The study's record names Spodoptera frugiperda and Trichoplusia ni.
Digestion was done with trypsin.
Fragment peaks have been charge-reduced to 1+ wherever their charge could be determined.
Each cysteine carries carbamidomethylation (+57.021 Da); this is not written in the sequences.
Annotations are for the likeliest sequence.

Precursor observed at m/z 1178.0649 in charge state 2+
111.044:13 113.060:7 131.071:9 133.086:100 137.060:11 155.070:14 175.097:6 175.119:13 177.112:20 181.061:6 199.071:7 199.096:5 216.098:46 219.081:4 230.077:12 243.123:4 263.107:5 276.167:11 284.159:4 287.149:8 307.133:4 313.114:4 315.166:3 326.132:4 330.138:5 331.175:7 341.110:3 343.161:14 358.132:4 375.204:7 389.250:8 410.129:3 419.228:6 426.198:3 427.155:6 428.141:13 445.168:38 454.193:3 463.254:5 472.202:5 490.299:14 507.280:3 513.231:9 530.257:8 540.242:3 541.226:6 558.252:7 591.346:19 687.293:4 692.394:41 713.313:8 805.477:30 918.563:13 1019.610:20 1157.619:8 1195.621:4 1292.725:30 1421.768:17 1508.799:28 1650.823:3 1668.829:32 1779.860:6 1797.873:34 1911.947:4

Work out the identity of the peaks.
216.098 → b2
692.394 → y6
445.168 → b4
1797.873 → y15
1668.829 → y14
1292.725 → y11
805.477 → y7
1508.799 → y13
1019.610 → y9
591.346 → y5
1421.768 → y12
490.299 → y4
343.161 → internal NDI
175.119 → y1
918.563 → y8
428.141 → b4-17
230.077 → internal ND
276.167 → y2
389.250 → y3
530.257 → a5
199.071 → b2-17
558.252 → b5
427.155 → b4-18
1779.860 → y15-18
541.226 → b5-17
330.138 → b3
472.202 → internal NDIE
687.293 → b6
313.114 → b3-17
1650.823 → y14-18
540.242 → b5-18

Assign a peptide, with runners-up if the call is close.
SQNDIECSELCTLLTTTLTR 99%

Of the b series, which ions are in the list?
b2, b3, b4, b5 and b6.